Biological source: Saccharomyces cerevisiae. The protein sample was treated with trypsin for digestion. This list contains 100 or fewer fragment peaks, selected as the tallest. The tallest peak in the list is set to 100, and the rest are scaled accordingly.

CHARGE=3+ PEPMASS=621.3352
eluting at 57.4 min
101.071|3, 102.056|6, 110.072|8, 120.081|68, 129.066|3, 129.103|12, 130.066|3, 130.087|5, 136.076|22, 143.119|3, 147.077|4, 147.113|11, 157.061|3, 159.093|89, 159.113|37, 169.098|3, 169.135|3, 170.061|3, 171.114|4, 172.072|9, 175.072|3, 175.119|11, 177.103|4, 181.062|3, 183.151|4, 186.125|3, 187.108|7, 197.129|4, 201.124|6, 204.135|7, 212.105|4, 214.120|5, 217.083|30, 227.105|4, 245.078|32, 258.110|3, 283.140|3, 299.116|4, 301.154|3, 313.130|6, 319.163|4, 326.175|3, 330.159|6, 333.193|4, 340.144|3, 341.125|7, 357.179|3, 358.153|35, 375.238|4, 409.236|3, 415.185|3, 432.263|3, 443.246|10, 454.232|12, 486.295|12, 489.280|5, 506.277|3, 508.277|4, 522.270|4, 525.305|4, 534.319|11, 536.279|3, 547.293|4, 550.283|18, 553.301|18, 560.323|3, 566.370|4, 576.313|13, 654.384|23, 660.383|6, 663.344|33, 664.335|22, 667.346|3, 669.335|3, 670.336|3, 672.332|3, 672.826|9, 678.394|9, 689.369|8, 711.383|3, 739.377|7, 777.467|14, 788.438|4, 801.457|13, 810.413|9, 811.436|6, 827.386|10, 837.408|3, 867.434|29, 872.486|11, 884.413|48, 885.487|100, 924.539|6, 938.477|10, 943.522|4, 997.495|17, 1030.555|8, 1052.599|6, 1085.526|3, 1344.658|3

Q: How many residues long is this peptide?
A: The peptide is 18 residues long.

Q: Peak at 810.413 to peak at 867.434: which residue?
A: Gap of 57.021 observed, consistent with residue mass 57.021 for glycine (G).

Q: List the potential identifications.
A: IGAIHSVVFAGFSSNSLR (confident)

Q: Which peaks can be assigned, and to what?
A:
* 175.12 = y1
* 375.24 = y3
* 489.28 = y4
* 576.31 = y5
* 663.34 = y6
* 810.41 = y7
* 867.43 = y8
* 938.48 = y9
* 1085.53 = y10
* 171.11 = b2
* 678.39 = b7
* 777.47 = b8
* 924.54 = b9
* 1052.60 = b11
* 660.38 = b7-H2O
* 143.12 = a2
* 110.07 = imm H
* 120.08 = imm F
Looks chimeric with: DELGYNPFMR, 2+, precursor 621.29. Ions: b2 245.08, b4 415.19, y4 550.28, y6 827.39, y7 884.41, y8 997.50